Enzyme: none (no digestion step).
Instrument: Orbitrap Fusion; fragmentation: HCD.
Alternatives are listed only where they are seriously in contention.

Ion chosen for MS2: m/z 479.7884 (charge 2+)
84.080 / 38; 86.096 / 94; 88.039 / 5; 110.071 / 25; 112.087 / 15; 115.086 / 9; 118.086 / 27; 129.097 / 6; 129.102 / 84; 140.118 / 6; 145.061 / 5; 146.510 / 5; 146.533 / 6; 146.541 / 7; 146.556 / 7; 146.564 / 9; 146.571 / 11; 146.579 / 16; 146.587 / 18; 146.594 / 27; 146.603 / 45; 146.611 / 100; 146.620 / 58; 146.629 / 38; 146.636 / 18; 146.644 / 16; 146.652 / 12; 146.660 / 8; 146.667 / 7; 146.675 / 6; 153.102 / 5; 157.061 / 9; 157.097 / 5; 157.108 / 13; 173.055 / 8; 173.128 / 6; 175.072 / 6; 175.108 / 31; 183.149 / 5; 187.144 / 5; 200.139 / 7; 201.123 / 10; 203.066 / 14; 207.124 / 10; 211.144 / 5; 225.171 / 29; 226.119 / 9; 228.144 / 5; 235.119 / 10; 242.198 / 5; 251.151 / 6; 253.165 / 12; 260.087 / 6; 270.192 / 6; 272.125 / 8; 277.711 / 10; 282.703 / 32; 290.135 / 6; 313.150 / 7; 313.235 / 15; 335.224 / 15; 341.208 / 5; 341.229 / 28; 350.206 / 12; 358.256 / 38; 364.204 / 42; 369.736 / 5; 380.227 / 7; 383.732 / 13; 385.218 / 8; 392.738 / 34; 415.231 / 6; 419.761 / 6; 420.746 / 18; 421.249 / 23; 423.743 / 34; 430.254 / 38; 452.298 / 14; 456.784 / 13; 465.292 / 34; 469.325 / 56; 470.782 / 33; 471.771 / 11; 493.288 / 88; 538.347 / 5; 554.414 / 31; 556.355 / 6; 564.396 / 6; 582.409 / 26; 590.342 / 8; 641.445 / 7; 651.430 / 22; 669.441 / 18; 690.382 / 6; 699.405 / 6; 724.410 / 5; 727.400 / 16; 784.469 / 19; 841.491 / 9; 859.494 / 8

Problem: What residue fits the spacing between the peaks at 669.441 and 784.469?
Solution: Taking the difference yields 115.028, in agreement with aspartate (D), residue mass 115.027.

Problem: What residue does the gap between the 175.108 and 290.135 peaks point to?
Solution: The gap comes to 115.027. The residue that fits is aspartate (D), residue mass 115.027.

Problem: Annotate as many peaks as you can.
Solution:
* 118.086 = y(1) +V
* 175.108 = y(2) +G
* 290.135 = y(3) +D
* 270.192 = b(2) +RL
* 341.229 = b(3) +A
* 469.325 = b(4) +K
* 582.409 = b(5) +L
* 669.441 = b(6) +S
* 335.224 = b(6)(2+)
* 784.469 = b(7) +D
* 392.738 = b(7)(2+)
* 841.491 = b(8) +G
* 421.249 = b(8)(2+)
* 157.097 = y(2)-H2O
* 272.125 = y(3)-H2O
* 253.165 = b(2)-NH3
* 452.298 = b(4)-NH3
* 564.396 = b(5)-H2O
* 282.703 = b(5)-H2O(2+)
* 651.430 = b(6)-H2O
* 383.732 = b(7)-H2O(2+)
* 242.198 = a(2)
* 313.235 = a(3)
* 554.414 = a(5)
* 641.445 = a(6)
* 470.782 = precursor-H2O(2+)
* 260.087 = internal SDG
* 84.080 = imm. K-NH3
* 86.096 = imm. L/I
* 88.039 = imm. D
* 112.087 = imm. R-NH3

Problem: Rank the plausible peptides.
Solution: RLAKLSDGV
Posterior probability: 0.99